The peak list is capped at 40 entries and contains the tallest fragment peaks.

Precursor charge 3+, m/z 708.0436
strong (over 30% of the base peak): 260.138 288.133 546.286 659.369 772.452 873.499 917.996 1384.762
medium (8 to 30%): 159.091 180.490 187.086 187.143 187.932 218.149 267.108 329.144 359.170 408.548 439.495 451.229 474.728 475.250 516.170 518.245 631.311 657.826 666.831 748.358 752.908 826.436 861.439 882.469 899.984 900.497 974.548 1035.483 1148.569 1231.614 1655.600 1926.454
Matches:
1. TWALEHPAELTTLLAQEAK (99%)
Formula: C96H152N24O30
Calculated monoisotopic mass: 2121.1106 Da
Error: -0.8 ppm
Matched intensity: 77%
From protein: Putative aliphatic sulfonates-binding protein (MSMEI_0535, I7G200)
Fragment assignments:
  218.15 y2
  475.25 y4
  546.29 y5
  659.37 y6
  772.45 y7
  873.50 y8
  974.55 y9
  1384.76 y13
  882.47 y16^2+
  918.00 y17^2+
  288.13 b2
  359.17 b3
  1035.48 b9
  518.25 b9^2+
  1148.57 b10
  752.91 y14-NH3^2+
  1231.61 b11-H2O
  666.83 b12-H2O^2+
  260.14 a2
  267.11 int(EH)
  329.14 int(AQE)
  451.23 int(ALEH)
  159.09 immonium W

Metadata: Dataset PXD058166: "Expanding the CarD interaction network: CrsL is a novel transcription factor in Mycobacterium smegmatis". Derived from Mycolicibacterium smegmatis. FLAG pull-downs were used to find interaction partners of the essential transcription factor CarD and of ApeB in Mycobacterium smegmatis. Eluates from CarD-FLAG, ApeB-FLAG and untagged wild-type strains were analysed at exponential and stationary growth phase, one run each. Recorded for this sample: material: cells; genotype: CarD-FLAG; treatment: anhydrotetracycline induction; dose: 1 ng/mL anhydrotetracycline; time: stationary phase (24 h); medium: Middlebrook 7H9 with 0.2% glycerol and 0.05% Tween 80; extract: anti-FLAG immunoprecipitation eluate. The digestion used trypsin. Fragmentation was carried out by HCD, with Orbitrap Fusion Lumos as the instrument.